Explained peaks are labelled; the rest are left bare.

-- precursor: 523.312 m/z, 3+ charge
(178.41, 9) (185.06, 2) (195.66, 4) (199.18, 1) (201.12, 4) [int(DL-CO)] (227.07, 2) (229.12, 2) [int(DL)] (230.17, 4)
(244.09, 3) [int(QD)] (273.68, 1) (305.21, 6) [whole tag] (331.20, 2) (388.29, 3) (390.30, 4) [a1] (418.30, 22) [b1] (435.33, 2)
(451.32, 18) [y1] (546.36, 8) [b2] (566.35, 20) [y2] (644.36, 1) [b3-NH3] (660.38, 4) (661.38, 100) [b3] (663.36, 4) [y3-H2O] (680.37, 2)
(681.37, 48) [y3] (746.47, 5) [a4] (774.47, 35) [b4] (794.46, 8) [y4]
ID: (tmtpro)-IQDLIDDK(tmtpro)
Estimated probability: 99%
Modifications: a TMTpro tag on the N-terminus and a TMTpro tag on K8 | Molecular formula: C57[13C]14H120N12[15N]4O22 | Monoisotopic mass: 1566.9114 Da | Cleavages seen: 7 of 7 | Source protein: Pachytene checkpoint protein 2 homolog (TRIP13, Q15645) | Residues: 236-243 | Taxon: Homo sapiens | Precursor neutral mass: 1566.914 Da

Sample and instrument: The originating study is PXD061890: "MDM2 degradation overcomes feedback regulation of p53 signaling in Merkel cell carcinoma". Taxonomy: Homo sapiens. Digestion protease: trypsin. Setup: Orbitrap Fusion Lumos, HCD.